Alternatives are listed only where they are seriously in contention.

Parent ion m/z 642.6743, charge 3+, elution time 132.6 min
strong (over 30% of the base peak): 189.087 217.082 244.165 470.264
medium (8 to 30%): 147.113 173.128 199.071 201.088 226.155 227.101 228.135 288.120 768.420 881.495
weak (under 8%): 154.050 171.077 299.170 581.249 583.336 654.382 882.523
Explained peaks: 147.113 is y1+; 189.087 is a2+; 199.071 is b2-H2O+; 201.088 is int(EA); 217.082 is b2+; 226.155 is y2-H2O+; 227.101 is int(PE); 228.135 is int(LN); 244.165 is y2+; 288.120 is b3+; 299.170 is int(LNA); 470.264 is y4+; 583.336 is y5+; 654.382 is y6+; 768.420 is y7+; 881.495 is y8+
Assignment: SEAESLLDTVLNALPEPK
Reliability: near certain
Elemental formula: C84H140N20O31
Theoretical neutral mass: 1924.9993 Da
Explained intensity: 90%
Backbone bonds with an ion: 9 of 17
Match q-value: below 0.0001
Neutral mass: 1925.001 Da
Order taken from the database: S1-E2, E4-V10, P15-E16

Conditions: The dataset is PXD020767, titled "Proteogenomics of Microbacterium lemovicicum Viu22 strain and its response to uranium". The specimen is from Microbacterium sp. LEw-1055. Conditions of this sample: strain: Viu22. Digestion protease: trypsin. Recorded on Q Exactive HF.